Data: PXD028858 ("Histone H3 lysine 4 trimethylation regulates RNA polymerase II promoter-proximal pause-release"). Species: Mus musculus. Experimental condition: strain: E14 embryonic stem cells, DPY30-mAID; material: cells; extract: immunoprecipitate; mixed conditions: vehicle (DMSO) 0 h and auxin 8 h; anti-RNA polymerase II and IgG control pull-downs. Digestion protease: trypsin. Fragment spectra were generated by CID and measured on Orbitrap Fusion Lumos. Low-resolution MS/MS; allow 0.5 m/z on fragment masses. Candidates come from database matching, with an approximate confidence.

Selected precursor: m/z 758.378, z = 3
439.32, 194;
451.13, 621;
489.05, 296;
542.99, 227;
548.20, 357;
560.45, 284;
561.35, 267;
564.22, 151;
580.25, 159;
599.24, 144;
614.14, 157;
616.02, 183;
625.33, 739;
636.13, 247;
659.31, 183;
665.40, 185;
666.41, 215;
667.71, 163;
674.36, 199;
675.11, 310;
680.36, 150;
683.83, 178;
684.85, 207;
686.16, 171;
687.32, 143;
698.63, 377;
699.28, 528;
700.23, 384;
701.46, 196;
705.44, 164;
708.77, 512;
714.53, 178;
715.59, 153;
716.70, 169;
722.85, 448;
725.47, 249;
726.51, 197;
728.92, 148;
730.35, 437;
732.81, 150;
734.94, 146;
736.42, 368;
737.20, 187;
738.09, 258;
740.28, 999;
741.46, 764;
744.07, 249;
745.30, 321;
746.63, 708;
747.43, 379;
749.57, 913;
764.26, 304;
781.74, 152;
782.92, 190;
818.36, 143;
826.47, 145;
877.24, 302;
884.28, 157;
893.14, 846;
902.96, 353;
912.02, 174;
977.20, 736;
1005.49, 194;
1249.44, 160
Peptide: [TMTpro]-QQLD[Dehydrated]SFDEFIQM[Oxidation]SVQR, probability 50%; or [TMTpro]-QQLDS[Dehydrated]FDEFIQM[Oxidation]SVQR, probability 30%; or [TMTpro]-QQLDSFD[Dehydrated]EFIQM[Oxidation]SVQR, probability 5%
Positional isomers that this scan does not fully resolve.
Taxon: Mus musculus
Labelled peaks, taking the likeliest candidate:
439.32, 194 = y7++;
451.13, 621 = n/a;
489.05, 296 = y4;
542.99, 227 = n/a;
548.20, 357 = n/a;
560.45, 284 = n/a;
561.35, 267 = n/a;
564.22, 151 = n/a;
580.25, 159 = n/a;
599.24, 144 = n/a;
614.14, 157 = n/a;
616.02, 183 = n/a;
625.33, 739 = b8++;
636.13, 247 = y5;
659.31, 183 = n/a;
665.40, 185 = n/a;
666.41, 215 = n/a;
667.71, 163 = n/a;
674.36, 199 = b3;
675.11, 310 = n/a;
680.36, 150 = n/a;
683.83, 178 = n/a;
684.85, 207 = n/a;
686.16, 171 = n/a;
687.32, 143 = n/a;
698.63, 377 = b9++;
699.28, 528 = n/a;
700.23, 384 = n/a;
701.46, 196 = n/a;
705.44, 164 = n/a;
708.77, 512 = y11++;
714.53, 178 = n/a;
715.59, 153 = n/a;
716.70, 169 = n/a;
722.85, 448 = n/a;
725.47, 249 = n/a;
726.51, 197 = n/a;
728.92, 148 = n/a;
730.35, 437 = n/a;
732.81, 150 = n/a;
734.94, 146 = n/a;
736.42, 368 = n/a;
737.20, 187 = n/a;
738.09, 258 = n/a;
740.28, 999 = n/a;
741.46, 764 = n/a;
744.07, 249 = n/a;
745.30, 321 = n/a;
746.63, 708 = n/a;
747.43, 379 = n/a;
749.57, 913 = n/a;
764.26, 304 = y6;
781.74, 152 = n/a;
782.92, 190 = n/a;
818.36, 143 = n/a;
826.47, 145 = n/a;
877.24, 302 = y7;
884.28, 157 = n/a;
893.14, 846 = b12++;
902.96, 353 = n/a;
912.02, 174 = n/a;
977.20, 736 = n/a;
1005.49, 194 = b6;
1249.44, 160 = b8